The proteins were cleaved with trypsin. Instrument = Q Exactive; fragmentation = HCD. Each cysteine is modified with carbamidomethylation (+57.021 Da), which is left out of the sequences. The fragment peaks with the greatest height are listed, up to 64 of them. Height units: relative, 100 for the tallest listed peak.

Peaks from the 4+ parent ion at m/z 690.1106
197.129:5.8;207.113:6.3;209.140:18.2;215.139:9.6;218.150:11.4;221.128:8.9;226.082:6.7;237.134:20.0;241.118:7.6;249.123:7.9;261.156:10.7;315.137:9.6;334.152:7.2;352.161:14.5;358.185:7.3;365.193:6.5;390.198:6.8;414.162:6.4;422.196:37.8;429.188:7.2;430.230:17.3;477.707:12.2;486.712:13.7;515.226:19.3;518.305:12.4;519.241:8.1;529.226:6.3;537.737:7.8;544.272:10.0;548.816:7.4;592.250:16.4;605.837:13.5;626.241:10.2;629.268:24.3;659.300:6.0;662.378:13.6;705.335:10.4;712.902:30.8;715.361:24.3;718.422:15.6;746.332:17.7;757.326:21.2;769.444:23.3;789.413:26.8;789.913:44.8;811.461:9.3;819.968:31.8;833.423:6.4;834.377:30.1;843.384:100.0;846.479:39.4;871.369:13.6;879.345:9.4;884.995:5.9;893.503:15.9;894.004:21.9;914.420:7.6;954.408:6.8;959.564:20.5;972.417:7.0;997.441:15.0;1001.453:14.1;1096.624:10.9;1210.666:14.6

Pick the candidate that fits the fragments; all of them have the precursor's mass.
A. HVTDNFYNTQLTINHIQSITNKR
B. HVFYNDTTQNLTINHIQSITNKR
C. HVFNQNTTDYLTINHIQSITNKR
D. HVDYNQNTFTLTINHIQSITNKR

HVDYNQNTFTLTINHIQSITNKR, candidate D. Matching b and y ions: 12 for A, 12 for B, 12 for C and 22 for D.

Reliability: 99%
Labelled peaks: 518.305 (y4); 718.422 (y6 +SI); 846.479 (y7 +Q); 959.564 (y8 +I); 1096.624 (y9 +H); 548.816 (y9++); 1210.666 (y10 +N); 605.837 (y10++); 662.378 (y11++ +I); 712.902 (y12++ +T); 769.444 (y13++ +L); 819.968 (y14++ +T); 893.503 (y15++ +F); 237.134 (b2 +HV); 352.161 (b3 +D); 515.226 (b4 +Y); 629.268 (b5 +N); 315.137 (b5++); 757.326 (b6 +Q); 871.369 (b7 +N); 972.417 (b8 +T); 486.712 (b8++); 811.461 (y14-NH3++); 884.995 (y15-NH3++); 334.152 (b3-H2O); 954.408 (b8-H2O); 477.707 (b8-H2O++); 209.140 (a2); 197.129 (int. TL-H2O); 215.139 (int. TL); 221.128 (int. TF-CO); 249.123 (int. TF); 365.193 (int. INH); 430.230 (int. QSIT); 894.004 (y15++ isotope)